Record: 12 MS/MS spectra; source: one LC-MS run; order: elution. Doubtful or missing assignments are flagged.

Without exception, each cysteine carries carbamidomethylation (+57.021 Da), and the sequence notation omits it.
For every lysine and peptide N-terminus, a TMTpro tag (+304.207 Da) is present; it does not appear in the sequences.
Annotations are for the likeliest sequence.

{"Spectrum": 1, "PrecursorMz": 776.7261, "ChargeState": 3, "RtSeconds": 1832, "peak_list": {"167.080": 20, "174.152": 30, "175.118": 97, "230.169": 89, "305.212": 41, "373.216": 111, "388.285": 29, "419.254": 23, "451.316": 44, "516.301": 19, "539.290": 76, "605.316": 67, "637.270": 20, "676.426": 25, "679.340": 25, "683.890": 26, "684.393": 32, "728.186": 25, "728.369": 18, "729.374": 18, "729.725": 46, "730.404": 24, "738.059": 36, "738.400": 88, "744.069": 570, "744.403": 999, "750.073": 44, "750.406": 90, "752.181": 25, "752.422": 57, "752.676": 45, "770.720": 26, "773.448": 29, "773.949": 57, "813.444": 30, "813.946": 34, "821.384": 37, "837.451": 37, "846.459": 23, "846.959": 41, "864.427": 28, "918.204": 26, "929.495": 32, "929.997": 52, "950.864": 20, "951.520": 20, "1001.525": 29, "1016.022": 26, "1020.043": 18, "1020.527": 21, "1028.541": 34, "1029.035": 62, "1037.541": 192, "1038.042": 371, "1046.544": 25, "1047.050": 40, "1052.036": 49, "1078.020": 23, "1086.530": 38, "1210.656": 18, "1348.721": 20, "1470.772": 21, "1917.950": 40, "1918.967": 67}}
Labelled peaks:
ion	m/z
y(1)	175.12
y(3)	373.22
y(5)	637.27
b(1)	419.25
b(3)	605.32
b(5)	821.38
b(7)^2	683.89
b(8)^2	752.42
b(10)^2	846.46
y(5)-H3PO4	539.29
y(8)-H3PO4	864.43
y(12)-H3PO4^2	813.44
b(10)-H2O^2	837.45
b(12)-H3PO4^2	929.50
b(14)-H3PO4^2	1028.54
p-H3PO4^3	744.07
p-H2O^3	770.72
cleaved tag	305.21
b(7)^2 13C	684.39
p-H3PO4^3 13C	744.40
y(12)-H3PO4^2 13C	813.95
b(10)^2 13C	846.96
b(12)-H3PO4^2 13C	930.00
b(14)-H3PO4^2 13C	1029.04
Proposed sequence: NADSEIKHSTPS(ph)PTR (confidence 0.95)
Formula: C83[13C]14H161N24[15N]4O35P
Intensity explained: 57%

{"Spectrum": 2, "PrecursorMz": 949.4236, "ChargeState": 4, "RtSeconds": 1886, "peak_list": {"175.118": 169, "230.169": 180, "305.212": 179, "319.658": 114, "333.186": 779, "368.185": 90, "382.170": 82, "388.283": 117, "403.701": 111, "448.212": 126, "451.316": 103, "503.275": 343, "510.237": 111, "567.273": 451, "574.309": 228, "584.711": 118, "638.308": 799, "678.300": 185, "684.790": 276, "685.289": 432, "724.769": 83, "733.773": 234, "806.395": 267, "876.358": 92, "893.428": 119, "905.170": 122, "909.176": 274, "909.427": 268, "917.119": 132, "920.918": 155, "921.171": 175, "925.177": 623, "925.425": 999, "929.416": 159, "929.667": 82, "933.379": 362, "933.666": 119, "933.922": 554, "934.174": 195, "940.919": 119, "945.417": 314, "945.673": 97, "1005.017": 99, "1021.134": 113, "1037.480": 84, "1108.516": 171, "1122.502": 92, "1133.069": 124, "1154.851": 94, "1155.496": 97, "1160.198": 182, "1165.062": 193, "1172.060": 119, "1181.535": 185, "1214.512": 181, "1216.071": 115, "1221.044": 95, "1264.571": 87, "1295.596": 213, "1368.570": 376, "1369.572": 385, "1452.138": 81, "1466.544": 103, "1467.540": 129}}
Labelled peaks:
ion	m/z
y(1)	175.12
y(3)	333.19
y(4)	448.21
y(6)	678.30
y(10)^2	584.71
y(14)	1466.54
y(14)^2	733.77
b(2)	567.27
b(3)	638.31
b(5)	806.40
b(6)	893.43
b(8)	1037.48
b(9)	1108.52
b(17)^2	1165.06
y(8)-H3PO4	876.36
y(9)-H3PO4	933.38
y(14)-H3PO4	1368.57
y(14)-H3PO4^2	684.79
y(14)-H2O^2	724.77
b(2)-CH4SO	503.28
b(3)-CH4SO	574.31
cleaved tag	305.21
y(14)-H3PO4^2 13C	685.29
y(14)-H3PO4 13C	1369.57
y(14) 13C	1467.54
Proposed sequence: M(ox)DAPASGSACSGLNKQEPGGSHGS(ph)ETEDTGR (confidence 0.98)
Formula: C136[13C]14H243N42[15N]4O62PS2
Intensity explained: 48%

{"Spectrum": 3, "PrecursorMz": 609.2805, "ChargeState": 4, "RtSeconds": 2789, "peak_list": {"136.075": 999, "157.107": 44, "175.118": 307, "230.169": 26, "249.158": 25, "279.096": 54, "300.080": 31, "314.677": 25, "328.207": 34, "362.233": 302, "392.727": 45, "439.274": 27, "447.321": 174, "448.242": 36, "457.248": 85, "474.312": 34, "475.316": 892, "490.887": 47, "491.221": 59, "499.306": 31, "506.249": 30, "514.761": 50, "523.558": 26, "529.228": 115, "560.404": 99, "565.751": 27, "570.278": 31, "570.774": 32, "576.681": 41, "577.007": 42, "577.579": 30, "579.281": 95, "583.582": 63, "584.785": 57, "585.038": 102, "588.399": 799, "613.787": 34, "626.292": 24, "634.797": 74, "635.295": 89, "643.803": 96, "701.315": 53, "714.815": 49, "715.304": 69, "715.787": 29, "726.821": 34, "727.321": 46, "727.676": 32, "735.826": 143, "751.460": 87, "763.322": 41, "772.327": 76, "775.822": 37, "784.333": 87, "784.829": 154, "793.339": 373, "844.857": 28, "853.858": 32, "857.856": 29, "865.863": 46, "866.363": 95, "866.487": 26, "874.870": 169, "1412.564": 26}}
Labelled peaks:
ion	m/z
y(1)	175.12
y(4)	499.31
y(5)^2	314.68
y(9)^2	565.75
y(1)-H2O	157.11
y(12)-H3PO4^2	715.30
b(8)-H2O^2	643.80
p-H3PO4^4	584.79
Imm-Y	136.08
p-H3PO4^4 13C	585.04
Proposed sequence: RGLLYDS(ph)DEEDEERPAR (confidence 0.65); else RGLLY(ph)DSDEEDEERPAR (confidence 0.25)

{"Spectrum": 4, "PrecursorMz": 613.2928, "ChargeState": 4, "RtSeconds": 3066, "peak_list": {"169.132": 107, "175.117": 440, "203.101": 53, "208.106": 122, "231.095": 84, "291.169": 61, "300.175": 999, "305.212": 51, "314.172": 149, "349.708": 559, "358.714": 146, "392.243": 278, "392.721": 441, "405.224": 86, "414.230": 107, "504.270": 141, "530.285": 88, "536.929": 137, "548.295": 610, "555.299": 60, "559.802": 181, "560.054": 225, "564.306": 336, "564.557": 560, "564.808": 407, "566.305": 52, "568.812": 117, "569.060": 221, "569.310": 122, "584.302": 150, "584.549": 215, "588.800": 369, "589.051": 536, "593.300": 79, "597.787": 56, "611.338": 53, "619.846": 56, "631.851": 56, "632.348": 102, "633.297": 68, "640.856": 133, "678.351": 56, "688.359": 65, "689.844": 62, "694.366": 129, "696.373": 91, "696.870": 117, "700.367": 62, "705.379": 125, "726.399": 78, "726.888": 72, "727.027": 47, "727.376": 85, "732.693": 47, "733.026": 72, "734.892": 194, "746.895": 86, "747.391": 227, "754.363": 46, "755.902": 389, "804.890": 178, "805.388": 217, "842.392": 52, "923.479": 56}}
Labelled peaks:
ion	m/z
y(1)	175.12
y(6)^2	392.72
y(9)^2	597.79
y(10)^2	633.30
y(11)^2	689.84
y(12)^2	754.36
y(13)^2	804.89
y(13)^3	536.93
b(1)	392.24
b(5)	842.39
y(11)-H3PO4^2	640.86
y(12)-H3PO4^2	705.38
y(13)-H3PO4^2	755.90
b(3)-H3PO4	548.30
p-H3PO4^4	588.80
PVTELA internal	611.34
cleaved tag	305.21
p-H3PO4^4 13C	589.05
y(13)^2 13C	805.39
Proposed sequence: SSS(ph)PVTELASRS(ph)PIRQDR (confidence 0.75); else SS(ph)SPVTELASRS(ph)PIRQDR (confidence 0.15); else SSS(ph)PVTELAS(ph)RSPIRQDR (confidence 0.05)

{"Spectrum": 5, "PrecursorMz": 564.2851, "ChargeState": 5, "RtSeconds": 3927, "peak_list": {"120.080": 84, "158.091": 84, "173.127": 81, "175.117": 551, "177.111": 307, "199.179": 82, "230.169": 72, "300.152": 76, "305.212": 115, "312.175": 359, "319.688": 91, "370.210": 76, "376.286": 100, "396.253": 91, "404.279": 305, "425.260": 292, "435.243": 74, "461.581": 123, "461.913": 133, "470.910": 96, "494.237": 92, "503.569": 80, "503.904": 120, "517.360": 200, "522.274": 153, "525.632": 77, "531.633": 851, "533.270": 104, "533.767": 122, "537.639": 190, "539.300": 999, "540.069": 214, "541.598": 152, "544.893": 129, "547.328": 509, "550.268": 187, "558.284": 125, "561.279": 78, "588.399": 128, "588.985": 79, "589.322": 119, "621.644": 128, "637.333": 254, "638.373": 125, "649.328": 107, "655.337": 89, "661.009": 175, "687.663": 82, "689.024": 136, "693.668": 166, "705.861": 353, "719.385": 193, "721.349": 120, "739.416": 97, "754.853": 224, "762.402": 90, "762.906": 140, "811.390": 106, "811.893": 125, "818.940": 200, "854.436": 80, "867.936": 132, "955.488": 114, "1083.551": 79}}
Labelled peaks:
ion	m/z
y(1)	175.12
y(2)	312.18
y(3)	425.26
y(4)	539.30
y(5)	638.37
y(5)^2	319.69
y(6)	739.42
y(6)^2	370.21
y(7)	854.44
y(8)	955.49
y(9)	1083.55
b(1)	404.28
b(2)	517.36
b(3)	588.40
b(10)^2	754.85
b(10)^3	503.57
b(11)^2	811.39
b(12)^2	867.94
b(13)^3	621.64
b(15)^3	693.67
y(1)-NH3	158.09
y(4)-NH3	522.27
y(9)-H2O^2	533.27
y(9)-NH3^2	533.77
b(9)-H3PO4^2	637.33
b(10)-H3PO4^2	705.86
b(11)-H3PO4^2	762.40
b(12)-H3PO4^2	818.94
a(1)	376.29
cleaved tag	305.21
b(10)^3 13C	503.90
b(11)-H3PO4^2 13C	762.91
b(11)^2 13C	811.89
Proposed sequence: VLATEDRS(ph)DHLIQTDTVNLHR (confidence 0.70); else VLAT(ph)EDRSDHLIQTDTVNLHR (confidence 0.30)

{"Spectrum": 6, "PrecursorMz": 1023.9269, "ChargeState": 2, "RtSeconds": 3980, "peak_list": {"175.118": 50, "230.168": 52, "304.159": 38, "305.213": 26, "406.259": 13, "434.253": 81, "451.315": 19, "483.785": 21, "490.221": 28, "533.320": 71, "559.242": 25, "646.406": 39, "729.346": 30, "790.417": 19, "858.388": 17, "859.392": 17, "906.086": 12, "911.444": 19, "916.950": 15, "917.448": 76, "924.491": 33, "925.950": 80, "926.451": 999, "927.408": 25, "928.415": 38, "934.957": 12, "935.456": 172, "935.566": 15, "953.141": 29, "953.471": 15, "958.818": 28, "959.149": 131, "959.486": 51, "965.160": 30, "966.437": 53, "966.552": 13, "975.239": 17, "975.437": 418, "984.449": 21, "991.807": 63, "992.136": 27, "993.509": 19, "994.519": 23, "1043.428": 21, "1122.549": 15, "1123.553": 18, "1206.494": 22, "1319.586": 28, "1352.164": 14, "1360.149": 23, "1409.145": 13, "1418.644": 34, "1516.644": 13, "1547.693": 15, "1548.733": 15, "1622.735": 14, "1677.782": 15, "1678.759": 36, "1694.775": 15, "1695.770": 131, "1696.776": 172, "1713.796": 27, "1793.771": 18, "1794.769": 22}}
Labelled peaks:
ion	m/z
y(1)	175.12
y(2)	304.16
y(4)	490.22
b(1)	434.25
b(2)	533.32
b(3)	646.41
b(5)	924.49
y(5)-H3PO4	559.24
y(7)-H3PO4	729.35
y(8)-H3PO4	858.39
b(6)-H3PO4	993.51
b(7)-H3PO4	1122.55
a(1)	406.26
cleaved tag	305.21
y(8)-H3PO4 13C	859.39
b(6)-H3PO4 13C	994.52
b(7)-H3PO4 13C	1123.55
Proposed sequence: EVLYDS(ph)EGLS(ph)GEER (confidence 0.90)
Formula: C74[13C]7H130N18[15N]2O37P2
Intensity explained: 15%

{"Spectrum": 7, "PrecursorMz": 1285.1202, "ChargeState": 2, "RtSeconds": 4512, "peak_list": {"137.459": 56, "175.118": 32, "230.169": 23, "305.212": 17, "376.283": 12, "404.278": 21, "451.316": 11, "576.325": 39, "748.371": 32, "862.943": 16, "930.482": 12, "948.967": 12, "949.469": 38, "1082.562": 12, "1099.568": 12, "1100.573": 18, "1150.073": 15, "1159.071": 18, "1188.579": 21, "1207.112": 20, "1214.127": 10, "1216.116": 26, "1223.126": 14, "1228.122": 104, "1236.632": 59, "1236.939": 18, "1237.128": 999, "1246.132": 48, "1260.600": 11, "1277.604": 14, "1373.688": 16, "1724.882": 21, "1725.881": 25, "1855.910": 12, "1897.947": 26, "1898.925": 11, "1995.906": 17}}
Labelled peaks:
ion	m/z
y(1)	175.12
y(9)	1099.57
b(1)	404.28
b(3)	576.33
b(5)	748.37
b(7)-H3PO4	930.48
a(1)	376.28
cleaved tag	305.21
Proposed sequence: VGDGDLS(ph)AEEIPENEVSLRR (confidence 0.55); else VGDGDLSAEEIPENEVS(ph)LRR (confidence 0.30)

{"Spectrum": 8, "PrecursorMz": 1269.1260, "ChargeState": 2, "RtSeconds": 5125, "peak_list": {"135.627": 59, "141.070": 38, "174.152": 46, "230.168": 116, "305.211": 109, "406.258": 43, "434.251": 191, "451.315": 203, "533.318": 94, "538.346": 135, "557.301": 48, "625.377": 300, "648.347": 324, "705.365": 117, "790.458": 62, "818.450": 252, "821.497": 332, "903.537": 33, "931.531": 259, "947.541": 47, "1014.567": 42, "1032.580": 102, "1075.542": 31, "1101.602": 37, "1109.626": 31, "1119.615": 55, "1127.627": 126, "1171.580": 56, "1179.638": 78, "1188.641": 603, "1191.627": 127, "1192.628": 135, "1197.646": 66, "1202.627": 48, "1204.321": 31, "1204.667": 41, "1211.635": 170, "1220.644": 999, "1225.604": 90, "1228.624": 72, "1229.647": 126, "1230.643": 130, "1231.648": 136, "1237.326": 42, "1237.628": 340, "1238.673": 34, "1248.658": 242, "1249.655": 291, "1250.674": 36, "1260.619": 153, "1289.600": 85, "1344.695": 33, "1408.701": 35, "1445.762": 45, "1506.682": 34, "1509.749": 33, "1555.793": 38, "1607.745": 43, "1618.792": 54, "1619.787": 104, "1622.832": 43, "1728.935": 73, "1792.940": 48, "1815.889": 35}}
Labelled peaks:
ion	m/z
y(1)	451.32
y(2)	538.35
y(3)	625.38
y(5)	821.50
y(9)	1289.60
b(1)	434.25
b(2)	533.32
b(3)	648.35
b(4)	705.37
b(5)	818.45
b(6)	931.53
b(7)	1032.58
b(8)	1119.62
b(9)	1248.66
y(7)-H3PO4	947.54
y(9)-H3PO4	1191.63
y(9)-CH4SO	1225.60
b(7)-H2O	1014.57
b(8)-H2O	1101.60
b(9)-H2O	1230.64
b(13)-H3PO4	1618.79
a(1)	406.26
a(5)	790.46
a(6)	903.54
p-NH3^2	1260.62
cleaved tag	305.21
y(9)-H3PO4 13C	1192.63
b(9)-H2O 13C	1231.65
b(9) 13C	1249.66
b(13)-H3PO4 13C	1619.79
Proposed sequence: EVDGLLTSEPM(ox)GS(ph)PVSSK (confidence 0.99)
Formula: C93[13C]14H180N21[15N]4O40PS
Intensity explained: 54%

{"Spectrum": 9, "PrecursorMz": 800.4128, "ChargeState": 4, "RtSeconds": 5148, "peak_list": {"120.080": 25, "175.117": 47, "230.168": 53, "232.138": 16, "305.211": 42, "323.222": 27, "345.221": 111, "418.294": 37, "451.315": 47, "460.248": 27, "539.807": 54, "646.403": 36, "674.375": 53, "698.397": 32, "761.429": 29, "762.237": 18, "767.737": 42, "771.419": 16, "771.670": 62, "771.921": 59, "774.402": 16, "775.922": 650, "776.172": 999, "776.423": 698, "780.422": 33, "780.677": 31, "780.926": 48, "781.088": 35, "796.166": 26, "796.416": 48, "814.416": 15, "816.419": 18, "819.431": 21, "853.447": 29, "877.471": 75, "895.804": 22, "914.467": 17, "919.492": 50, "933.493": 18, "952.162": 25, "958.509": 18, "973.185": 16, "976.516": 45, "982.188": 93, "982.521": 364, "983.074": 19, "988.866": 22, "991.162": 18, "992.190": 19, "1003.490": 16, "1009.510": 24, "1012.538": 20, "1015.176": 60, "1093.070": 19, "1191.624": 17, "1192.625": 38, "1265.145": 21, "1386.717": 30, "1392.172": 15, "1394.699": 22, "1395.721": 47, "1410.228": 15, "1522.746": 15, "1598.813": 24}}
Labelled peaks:
ion	m/z
y(1)	175.12
y(2)	232.14
y(3)	345.22
y(4)	460.25
y(7)^2	539.81
b(1)	418.29
b(3)	646.40
b(4)	761.43
b(7)^2	698.40
b(11)^2	877.47
y(10)-H3PO4^2	674.38
y(14)-H3PO4^2	853.45
p-H3PO4^4	775.92
cleaved tag	305.21
p-H3PO4^4 13C	776.17
p-H3PO4^4 13C2	776.42
Proposed sequence: ILDDSKDSVGDSLS(ph)GKEDLGR (confidence 0.60); else ILDDSKDSVGDS(ph)LSGKEDLGR (confidence 0.35)

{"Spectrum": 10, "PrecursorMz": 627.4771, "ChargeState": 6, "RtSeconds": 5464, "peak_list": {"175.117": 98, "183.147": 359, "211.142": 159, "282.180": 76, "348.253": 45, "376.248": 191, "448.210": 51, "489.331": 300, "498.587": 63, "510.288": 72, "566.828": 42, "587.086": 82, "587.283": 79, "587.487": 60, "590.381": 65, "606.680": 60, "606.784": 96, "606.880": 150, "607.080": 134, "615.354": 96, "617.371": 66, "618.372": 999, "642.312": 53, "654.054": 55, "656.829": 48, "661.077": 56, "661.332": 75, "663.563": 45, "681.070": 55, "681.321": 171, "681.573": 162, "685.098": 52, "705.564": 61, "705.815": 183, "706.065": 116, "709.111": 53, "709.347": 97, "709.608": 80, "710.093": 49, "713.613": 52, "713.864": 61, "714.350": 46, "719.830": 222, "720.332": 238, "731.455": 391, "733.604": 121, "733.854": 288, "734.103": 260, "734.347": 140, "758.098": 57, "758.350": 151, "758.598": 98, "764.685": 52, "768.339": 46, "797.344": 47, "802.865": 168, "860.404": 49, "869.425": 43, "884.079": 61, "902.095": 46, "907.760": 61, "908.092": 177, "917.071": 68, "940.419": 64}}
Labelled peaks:
ion	m/z
y(1)	175.12
y(4)	448.21
y(11)^2	606.78
y(13)^2	719.83
y(20)^3	797.34
y(25)^3	940.42
b(1)	376.25
b(2)	489.33
b(3)	618.37
b(4)	731.46
y(15)-H3PO4^2	802.87
a(1)	348.25
a(3)	590.38
PLA internal	282.18
y(13)^2 13C	720.33
Proposed sequence: ALELPLAASSIPRPRT(ph)PS(ph)PESHRSPAEGSER (confidence 0.35); else ALELPLAAS(ph)SIPRPRTPS(ph)PESHRSPAEGSER (confidence 0.30); else ALELPLAASS(ph)IPRPRTPS(ph)PESHRSPAEGSER (confidence 0.20); else other (confidence 0.15)

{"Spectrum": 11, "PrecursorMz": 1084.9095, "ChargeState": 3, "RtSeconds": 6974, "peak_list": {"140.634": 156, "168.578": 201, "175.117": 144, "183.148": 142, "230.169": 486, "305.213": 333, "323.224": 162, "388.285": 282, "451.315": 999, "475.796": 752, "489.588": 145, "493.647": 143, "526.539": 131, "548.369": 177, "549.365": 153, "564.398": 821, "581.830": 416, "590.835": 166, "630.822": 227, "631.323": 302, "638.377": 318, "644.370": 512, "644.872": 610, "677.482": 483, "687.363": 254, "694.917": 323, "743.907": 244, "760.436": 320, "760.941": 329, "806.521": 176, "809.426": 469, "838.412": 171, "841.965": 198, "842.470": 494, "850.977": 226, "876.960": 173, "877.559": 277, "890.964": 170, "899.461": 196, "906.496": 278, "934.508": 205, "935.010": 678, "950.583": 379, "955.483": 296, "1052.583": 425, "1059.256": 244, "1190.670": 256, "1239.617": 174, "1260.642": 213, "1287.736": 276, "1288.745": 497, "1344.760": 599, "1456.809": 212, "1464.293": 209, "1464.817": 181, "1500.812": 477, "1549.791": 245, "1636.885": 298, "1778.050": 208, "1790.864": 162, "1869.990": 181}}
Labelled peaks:
ion	m/z
y(1)	451.32
y(2)	564.40
y(3)	677.48
y(4)	806.52
y(5)	877.56
y(9)	1287.74
y(9)^2	644.37
y(10)	1344.76
b(6)	1260.64
b(6)^2	630.82
b(7)^2	687.36
b(8)^2	743.91
b(9)^2	809.43
b(10)^2	890.96
b(4)-H3PO4	950.58
b(4)-H3PO4^2	475.80
b(6)-H3PO4^2	581.83
b(7)-H3PO4^2	638.38
b(8)-H3PO4^2	694.92
b(9)-H3PO4^2	760.44
b(10)-H3PO4^2	841.97
b(12)-H3PO4^2	934.51
cleaved tag	305.21
b(6)^2 13C	631.32
y(9)^2 13C	644.87
b(9)-H3PO4^2 13C	760.94
Proposed sequence: GSKS(ph)PDLLMYQGPPDTAEIIK (confidence 0.90); else GS(ph)KSPDLLMYQGPPDTAEIIK (confidence 0.05)
Formula: C124[13C]21H238N27[15N]6O45PS
Intensity explained: 54%

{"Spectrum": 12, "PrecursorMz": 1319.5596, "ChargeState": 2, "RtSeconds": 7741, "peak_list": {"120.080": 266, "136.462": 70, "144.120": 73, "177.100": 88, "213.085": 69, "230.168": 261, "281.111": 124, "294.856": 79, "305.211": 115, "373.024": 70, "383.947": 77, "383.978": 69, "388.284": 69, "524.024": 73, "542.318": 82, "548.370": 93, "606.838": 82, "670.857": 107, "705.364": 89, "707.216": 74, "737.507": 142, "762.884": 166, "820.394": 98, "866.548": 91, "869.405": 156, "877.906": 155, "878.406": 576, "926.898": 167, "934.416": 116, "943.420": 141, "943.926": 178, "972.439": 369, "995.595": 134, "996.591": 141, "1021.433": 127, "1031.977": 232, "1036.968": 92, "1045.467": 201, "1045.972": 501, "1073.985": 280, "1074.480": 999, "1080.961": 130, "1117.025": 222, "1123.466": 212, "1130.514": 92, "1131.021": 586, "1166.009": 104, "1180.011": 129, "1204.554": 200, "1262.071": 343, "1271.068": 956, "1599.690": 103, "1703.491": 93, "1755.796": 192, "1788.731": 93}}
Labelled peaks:
ion	m/z
y(2)	281.11
b(1)	737.51
b(2)	866.55
b(3)	995.60
b(10)^2	926.90
b(8)-H3PO4^2	762.88
b(9)-H3PO4^2	820.39
b(10)-H3PO4^2	877.91
b(11)-H3PO4^2	943.42
b(13)-H3PO4^2	1045.47
b(14)-H3PO4^2	1073.99
b(15)-H3PO4^2	1130.51
Imm-F	120.08
cleaved tag	305.21
b(11)-H3PO4^2 13C	943.93
b(3) 13C	996.59
Proposed sequence: KEESEES(ph)DDDMGFGLFD (confidence 0.90); else KEES(ph)EESDDDMGFGLFD (confidence 0.10)
Formula: C97[13C]14H167N20[15N]4O45PS
Intensity explained: 24%

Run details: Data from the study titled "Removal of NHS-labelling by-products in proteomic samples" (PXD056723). Species listed for the study: Homo sapiens and Bos taurus. Sample details: strain: Expi293; material: cell line tryptic peptides; treatment: pooled quench conditions; extract: phosphopeptide enriched (Zr IMAC); pooled channels: Tris, hydroxylamine, methylamine quench. enzyme=trypsin. MS instrument: Orbitrap Ascend | fragmentation: HCD.